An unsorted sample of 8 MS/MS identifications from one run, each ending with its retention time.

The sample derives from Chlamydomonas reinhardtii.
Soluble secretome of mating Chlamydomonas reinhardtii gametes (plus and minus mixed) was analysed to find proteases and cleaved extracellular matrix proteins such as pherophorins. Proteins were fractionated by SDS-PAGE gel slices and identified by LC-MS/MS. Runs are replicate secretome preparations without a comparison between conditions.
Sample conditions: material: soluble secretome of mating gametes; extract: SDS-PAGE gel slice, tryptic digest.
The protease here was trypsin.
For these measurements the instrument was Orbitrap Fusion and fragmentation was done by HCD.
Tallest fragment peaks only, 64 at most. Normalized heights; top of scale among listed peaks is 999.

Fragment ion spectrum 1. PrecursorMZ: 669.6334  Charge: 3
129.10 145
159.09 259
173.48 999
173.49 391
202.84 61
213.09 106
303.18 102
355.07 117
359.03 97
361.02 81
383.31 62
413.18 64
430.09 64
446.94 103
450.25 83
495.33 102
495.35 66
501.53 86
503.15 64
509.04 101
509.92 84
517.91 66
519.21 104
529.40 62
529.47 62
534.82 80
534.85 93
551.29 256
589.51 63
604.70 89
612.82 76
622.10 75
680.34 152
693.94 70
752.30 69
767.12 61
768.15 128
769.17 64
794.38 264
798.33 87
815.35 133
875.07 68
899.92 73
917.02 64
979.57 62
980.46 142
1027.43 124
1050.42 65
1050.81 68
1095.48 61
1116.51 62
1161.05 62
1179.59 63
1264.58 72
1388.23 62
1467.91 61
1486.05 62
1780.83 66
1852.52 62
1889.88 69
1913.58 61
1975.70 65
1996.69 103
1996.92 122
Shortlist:
- VKDDNENPDWNETFGAR (confidence 99%)
Marked peaks: {"immonium W": 159.09, "y3": 303.18, "y4": 450.25, "y5": 551.29, "y6": 680.34, "y7": 794.38, "b7-NH3": 798.33, "b7": 815.35, "y8": 980.46, "b9": 1027.43, "y9": 1095.48}
Eluted at 62.9 min

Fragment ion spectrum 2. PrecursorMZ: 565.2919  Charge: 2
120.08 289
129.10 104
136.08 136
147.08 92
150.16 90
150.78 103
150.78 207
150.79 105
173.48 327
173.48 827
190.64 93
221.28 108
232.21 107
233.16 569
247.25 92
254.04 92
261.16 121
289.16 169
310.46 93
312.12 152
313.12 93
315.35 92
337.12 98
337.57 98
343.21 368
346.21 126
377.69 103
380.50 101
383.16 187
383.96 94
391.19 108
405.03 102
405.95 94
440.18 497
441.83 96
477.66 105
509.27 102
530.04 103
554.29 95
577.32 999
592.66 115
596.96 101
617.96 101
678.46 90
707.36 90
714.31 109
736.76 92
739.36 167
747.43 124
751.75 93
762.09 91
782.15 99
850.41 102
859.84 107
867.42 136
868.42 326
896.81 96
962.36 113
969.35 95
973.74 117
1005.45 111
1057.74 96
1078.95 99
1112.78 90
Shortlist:
- [Gln->pyro-Glu]-QEAAGLPHPAR (confidence 99%)
Marked peaks: {"y5^2+": 289.16, "b3": 312.12, "y3": 343.21, "b4": 383.16, "b5": 440.18, "y5": 577.32, "y7": 747.43}
Likely also present: IFQTEYAQK [z=2] - b2 261.16, y3 346.21, y4 509.27, y6 739.36, y7 867.42
Eluted at 45.1 min

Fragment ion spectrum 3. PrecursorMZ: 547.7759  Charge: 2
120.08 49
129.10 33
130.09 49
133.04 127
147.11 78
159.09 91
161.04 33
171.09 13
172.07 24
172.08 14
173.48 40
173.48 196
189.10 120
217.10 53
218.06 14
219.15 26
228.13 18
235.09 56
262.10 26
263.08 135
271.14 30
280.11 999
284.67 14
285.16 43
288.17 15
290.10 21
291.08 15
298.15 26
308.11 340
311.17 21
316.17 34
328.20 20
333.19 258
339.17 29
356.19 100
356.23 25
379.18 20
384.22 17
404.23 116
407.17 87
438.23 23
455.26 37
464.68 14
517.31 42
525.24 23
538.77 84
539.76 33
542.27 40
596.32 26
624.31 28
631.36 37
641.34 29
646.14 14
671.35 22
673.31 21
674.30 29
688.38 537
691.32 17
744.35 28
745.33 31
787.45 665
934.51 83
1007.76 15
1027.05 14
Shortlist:
- C[Carbamidomethyl]FVGNLAWK (confidence 99%)
Marked peaks: {"immonium F": 120.08, "y1-H2O": 129.10, "y1-NH3": 130.09, "a1": 133.04, "y1": 147.11, "immonium W": 159.09, "internal GN": 172.07, "internal NL": 228.13, "internal VGN": 271.14, "a2": 280.11, "internal GNL": 285.16, "b2-H2O": 290.10, "b2": 308.11, "y2-NH3": 316.17, "y2": 333.19, "internal GNLA": 356.19, "a3": 379.18, "internal VGNL": 384.22, "y3": 404.23, "b3": 407.17, "y4": 517.31, "precursor-H2O^2+": 538.77, "y5": 631.36, "y6-NH3": 671.35, "b6-H2O": 673.31, "b6-NH3": 674.30, "y6": 688.38, "b6": 691.32, "b7-H2O": 744.35, "b7-NH3": 745.33, "y7": 787.45, "y8": 934.51}
Eluted at 85.5 min

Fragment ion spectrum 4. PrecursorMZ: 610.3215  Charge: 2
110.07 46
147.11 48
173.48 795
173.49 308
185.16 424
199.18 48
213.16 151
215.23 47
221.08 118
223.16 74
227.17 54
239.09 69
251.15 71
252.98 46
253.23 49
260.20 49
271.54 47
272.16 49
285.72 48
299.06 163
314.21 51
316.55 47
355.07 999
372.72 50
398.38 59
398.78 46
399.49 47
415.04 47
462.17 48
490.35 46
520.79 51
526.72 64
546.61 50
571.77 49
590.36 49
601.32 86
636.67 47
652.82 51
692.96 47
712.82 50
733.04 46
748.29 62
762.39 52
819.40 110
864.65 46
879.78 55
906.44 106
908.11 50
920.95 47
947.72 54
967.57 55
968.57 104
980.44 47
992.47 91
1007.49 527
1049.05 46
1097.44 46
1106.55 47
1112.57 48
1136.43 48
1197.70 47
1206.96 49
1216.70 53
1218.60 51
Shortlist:
- LVTSGC[Carbamidomethyl]DNLIK (confidence 99%)
Marked peaks: {"y1": 147.11, "a2": 185.16, "b2": 213.16, "y2": 260.20, "b3": 314.21, "precursor-H2O^2+": 601.32, "y6": 762.39, "y7": 819.40, "y8": 906.44, "y9": 1007.49, "y10": 1106.55}
Eluted at 56.1 min

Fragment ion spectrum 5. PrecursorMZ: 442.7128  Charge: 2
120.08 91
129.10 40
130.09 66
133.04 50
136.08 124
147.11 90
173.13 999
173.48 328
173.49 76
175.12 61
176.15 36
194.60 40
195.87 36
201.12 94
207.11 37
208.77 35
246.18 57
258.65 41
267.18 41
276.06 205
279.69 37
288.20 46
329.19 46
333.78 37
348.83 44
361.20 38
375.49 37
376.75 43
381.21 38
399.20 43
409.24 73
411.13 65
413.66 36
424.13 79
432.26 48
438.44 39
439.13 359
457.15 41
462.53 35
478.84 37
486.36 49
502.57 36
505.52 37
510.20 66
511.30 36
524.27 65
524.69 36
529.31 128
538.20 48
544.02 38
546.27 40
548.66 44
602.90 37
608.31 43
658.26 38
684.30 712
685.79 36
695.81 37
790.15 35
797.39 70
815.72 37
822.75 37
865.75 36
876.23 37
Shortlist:
- SLC[Carbamidomethyl]DYVK (confidence 99%)
Marked peaks: {"y1-H2O": 129.10, "y1-NH3": 130.09, "immonium C(cam)": 133.04, "immonium Y": 136.08, "y1": 147.11, "a2": 173.13, "b2": 201.12, "y2": 246.18, "internal C[Carbamidomethyl]D": 276.06, "y6^2+": 399.20, "y3": 409.24, "internal C[Carbamidomethyl]DY": 439.13, "y4": 524.27, "internal C[Carbamidomethyl]DYV": 538.20, "y5": 684.30, "y6": 797.39}
Eluted at 51.5 min

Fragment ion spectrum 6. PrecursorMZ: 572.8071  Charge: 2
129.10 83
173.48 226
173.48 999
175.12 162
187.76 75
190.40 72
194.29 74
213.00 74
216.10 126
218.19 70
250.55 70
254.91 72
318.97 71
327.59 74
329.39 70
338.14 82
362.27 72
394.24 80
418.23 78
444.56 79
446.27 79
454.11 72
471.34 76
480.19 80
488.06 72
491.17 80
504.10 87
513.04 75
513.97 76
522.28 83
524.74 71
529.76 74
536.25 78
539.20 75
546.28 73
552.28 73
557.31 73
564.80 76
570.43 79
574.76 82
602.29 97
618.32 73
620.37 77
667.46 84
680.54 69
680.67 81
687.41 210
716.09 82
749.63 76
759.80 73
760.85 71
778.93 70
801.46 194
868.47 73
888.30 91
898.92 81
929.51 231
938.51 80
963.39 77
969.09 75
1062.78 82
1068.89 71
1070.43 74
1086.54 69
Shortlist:
- TNQNIQSLAR (confidence 99%)
Marked peaks: {"y1": 175.12, "b2": 216.10, "y4": 446.27, "y9^2+": 522.28, "y5-NH3": 557.31, "y6": 687.41, "y7": 801.46, "y8": 929.51}
Eluted at 40.9 min

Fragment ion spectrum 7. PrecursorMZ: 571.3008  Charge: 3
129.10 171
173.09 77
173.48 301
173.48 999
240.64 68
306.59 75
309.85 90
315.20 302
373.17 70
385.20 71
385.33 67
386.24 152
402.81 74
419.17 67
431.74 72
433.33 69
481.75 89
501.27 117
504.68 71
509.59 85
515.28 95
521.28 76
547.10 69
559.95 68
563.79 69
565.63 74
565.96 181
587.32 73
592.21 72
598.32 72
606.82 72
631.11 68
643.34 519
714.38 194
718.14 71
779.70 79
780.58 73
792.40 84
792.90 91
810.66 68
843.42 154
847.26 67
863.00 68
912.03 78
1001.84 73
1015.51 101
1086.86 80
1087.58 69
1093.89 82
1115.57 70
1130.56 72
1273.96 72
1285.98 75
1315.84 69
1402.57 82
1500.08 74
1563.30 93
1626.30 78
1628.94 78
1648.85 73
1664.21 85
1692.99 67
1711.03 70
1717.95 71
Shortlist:
- KDEKPVTAEAGAEAPAK (confidence 99%)
Marked peaks: {"y1-H2O": 129.10, "y3": 315.20, "b3": 373.17, "y4": 386.24, "b4": 501.27, "y5": 515.28, "b11^2+": 563.79, "b5": 598.32, "y7": 643.34, "y8": 714.38, "y16^2+": 792.40, "y16^2+ M+1": 792.90, "y9": 843.42, "y11": 1015.51}
Eluted at 25.3 min

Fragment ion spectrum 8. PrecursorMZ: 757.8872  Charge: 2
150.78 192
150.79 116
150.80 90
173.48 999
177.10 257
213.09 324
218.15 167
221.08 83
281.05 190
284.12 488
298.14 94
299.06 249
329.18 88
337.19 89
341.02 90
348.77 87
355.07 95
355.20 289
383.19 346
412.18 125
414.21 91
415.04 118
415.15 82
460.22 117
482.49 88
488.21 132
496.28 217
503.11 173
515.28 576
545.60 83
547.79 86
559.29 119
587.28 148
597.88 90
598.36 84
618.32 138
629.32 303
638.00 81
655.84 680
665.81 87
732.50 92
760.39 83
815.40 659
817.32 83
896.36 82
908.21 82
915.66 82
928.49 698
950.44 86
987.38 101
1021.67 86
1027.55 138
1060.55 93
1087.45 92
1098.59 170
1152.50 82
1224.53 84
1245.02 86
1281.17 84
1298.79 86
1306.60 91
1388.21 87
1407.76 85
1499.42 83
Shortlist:
- GFPDAVLWNPAEAK (confidence 99%)
Marked peaks: {"a2": 177.10, "y2": 218.15, "internal PDA": 284.12, "internal PAE": 298.14, "y3-H2O": 329.18, "internal PDAV": 383.19, "internal NPAE": 412.18, "internal LWN": 414.21, "a5": 460.22, "b5": 488.21, "internal PDAVL": 496.28, "y5": 515.28, "a6": 559.29, "b6": 587.28, "y6": 629.32, "y12^2+": 655.84, "y7": 815.40, "y8": 928.49, "y9": 1027.55, "y10": 1098.59}
Eluted at 104.0 min